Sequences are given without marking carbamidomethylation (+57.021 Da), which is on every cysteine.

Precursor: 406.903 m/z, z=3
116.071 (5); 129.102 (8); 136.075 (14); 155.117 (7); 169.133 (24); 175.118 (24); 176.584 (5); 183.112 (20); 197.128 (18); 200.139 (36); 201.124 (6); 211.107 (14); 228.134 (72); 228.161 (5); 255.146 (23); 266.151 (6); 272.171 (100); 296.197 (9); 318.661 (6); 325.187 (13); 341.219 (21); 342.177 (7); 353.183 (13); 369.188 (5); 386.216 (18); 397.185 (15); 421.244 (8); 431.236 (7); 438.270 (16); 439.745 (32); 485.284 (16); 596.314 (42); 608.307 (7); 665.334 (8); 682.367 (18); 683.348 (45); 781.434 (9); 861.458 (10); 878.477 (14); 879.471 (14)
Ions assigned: 169.133 [internal PV-CO] | 175.118 [y1] | 197.128 [internal PV] | 200.139 [a2] | 211.107 [b2-NH3] | 228.134 [b2] | 255.146 [y2-NH3] | 266.151 [internal PVS(-h2o)] | 272.171 [y2] | 325.187 [internal NIP] | 341.219 [b3] | 342.177 [internal QVN] | 369.188 [y3-NH3] | 386.216 [y3] | 421.244 [b4-NH3] | 431.236 [y8-NH3++] | 438.270 [b4] | 439.745 [y8++] | 485.284 [y4] | 596.314 [y5-NH3] | 665.334 [y6-NH3] | 682.367 [y6] | 781.434 [y7] | 861.458 [y8-NH3] | 878.477 [y8]
Proposed sequence: LNIPVS(-h2o)QVNPR
Reliability: highly likely
PTMs: dehydration on S6
Cleavages seen: 8 of 10
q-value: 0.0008
Order not shown by the fragments: L1-N2, S6-Q7

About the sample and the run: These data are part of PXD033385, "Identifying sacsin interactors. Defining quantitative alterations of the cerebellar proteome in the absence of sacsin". Species in the dataset: Homo sapiens and Mus musculus. Conditions of this sample: strain: C57BL/6; material: cerebellum; genotype: wild type; extract: whole tissue lysate (8 M urea); method: Orbitrap Exploris 480. Digested with trypsin. Precursors were fragmented using HCD.